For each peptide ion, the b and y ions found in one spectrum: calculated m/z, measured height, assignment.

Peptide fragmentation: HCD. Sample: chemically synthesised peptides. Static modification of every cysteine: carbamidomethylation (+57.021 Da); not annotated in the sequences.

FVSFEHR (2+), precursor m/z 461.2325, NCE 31
- 675.321, 100 y5+
- 312.178, 17 y2+
- 247.144, 11 b2+
- 774.389, 11 y6+
- 588.289, 10 y4+
- 175.119, 9 y1+
- 338.164, 8 y5++
- 441.220, 7 y3+
- 387.698, 4 y6++
- 294.648, 2 y4++
- 334.176, 1 b3+

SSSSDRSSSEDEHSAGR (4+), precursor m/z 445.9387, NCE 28
- 536.228, 100 y15+++
- 565.238, 45 y16+++
- 390.210, 27 y4+
- 507.217, 19 y14+++
- 175.071, 19 b2+
- 264.138, 13 y5++
- 328.659, 13 y6++
- 527.268, 10 y5+
- 175.119, 8 y1+
- 439.864, 7 y12+++
- 478.206, 6 y13+++
- 386.173, 6 y7++
- 303.178, 3 y3+
- 232.140, 2 y2+

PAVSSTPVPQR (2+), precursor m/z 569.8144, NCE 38
- 169.097, 100 b2+
- 871.463, 64 y8+
- 596.352, 52 y5+
- 970.532, 35 y9+
- 400.230, 23 y3+
- 268.166, 22 b3+
- 784.431, 21 y7+
- 1041.569, 20 y10+
- 175.119, 13 y1+
- 697.399, 12 y6+
- 355.198, 8 b4+
- 499.299, 2 y4+
- 298.679, 2 y5++
- 442.230, 1 b5+
- 543.277, 1 b6+
- 303.178, 1 y2+
- 836.451, 1 b9+

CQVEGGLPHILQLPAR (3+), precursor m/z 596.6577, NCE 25
- 750.438, 100 y14++
- 700.904, 78 y13++
- 636.383, 46 y12++
- 289.096, 45 b2+
- 522.819, 27 y9++
- 388.165, 20 b3+
- 697.436, 17 y6+
- 584.352, 10 y5+
- 489.727, 9 b9++
- 810.520, 8 y7+
- 1044.631, 7 y9+
- 546.269, 7 b10++
- 517.208, 6 b4+
- 607.872, 5 y11++
- 343.209, 4 y3+
- 602.811, 3 b11++
- 814.468, 3 y15++
- 456.293, 3 y4+
- 947.578, 2 y8+
- 744.334, 2 b7+
- 666.840, 1 b12++